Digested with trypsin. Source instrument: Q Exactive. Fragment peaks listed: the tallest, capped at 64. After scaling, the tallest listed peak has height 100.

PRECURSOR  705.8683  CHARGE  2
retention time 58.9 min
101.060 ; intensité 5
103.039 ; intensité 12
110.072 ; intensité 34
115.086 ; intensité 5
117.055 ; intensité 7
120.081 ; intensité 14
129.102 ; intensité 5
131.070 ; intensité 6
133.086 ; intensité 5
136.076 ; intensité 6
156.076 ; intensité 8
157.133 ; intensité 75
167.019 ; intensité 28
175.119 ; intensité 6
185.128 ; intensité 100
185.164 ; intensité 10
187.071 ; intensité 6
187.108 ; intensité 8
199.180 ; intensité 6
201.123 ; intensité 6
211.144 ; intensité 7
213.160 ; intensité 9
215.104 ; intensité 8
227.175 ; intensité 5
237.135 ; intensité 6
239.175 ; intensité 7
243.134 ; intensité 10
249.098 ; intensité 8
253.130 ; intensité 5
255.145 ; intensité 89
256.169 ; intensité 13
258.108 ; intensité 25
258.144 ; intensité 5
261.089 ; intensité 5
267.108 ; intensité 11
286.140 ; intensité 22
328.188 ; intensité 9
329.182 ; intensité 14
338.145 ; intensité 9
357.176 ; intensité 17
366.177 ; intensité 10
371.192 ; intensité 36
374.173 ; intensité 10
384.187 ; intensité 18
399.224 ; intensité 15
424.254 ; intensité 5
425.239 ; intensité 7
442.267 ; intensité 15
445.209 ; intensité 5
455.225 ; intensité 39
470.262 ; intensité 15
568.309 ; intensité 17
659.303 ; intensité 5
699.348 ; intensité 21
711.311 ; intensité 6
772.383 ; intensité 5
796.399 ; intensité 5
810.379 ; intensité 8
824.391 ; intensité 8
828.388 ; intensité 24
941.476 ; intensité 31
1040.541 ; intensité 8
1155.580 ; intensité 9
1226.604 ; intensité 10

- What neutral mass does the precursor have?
  1409.722 Da, i.e. (m/z − 1.00728) × 2.

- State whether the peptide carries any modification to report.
  Modifications to report: none.

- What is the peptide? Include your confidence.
  LAADVLEMIAEHV
Posterior probability: 0.99

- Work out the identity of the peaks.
  255.145,y2
384.187,y3
455.225,y4
568.309,y5
699.348,y6
828.388,y7
941.476,y8
1040.541,y9
1155.580,y10
1226.604,y11
185.128,b2
256.169,b3
371.192,b4
470.262,b5
237.135,y2-H2O
366.177,y3-H2O
810.379,y7-H2O
157.133,a2
442.267,a5
185.164,internal VL-CO
187.071,internal AD
187.108,internal DV-CO
213.160,internal VL
215.104,internal DV
243.134,internal LE
249.098,internal EH-H2O
258.108,internal AAD
261.089,internal EM
267.108,internal EH
286.140,internal ADV
328.188,internal DVL
338.145,internal AEH
357.176,internal AADV
374.173,internal LEM
399.224,internal ADVL
445.209,internal EMIA
110.072,imm(H)

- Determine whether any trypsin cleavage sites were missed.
  Count: 0.

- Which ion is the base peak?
  m/z 185.128 corresponds to b2, i.e. the first 2 residues (LA), charge 1+.

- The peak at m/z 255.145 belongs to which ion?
  The peak at m/z 255.145 is assigned to y2, which represents the last 2 residues (HV), charge 1+.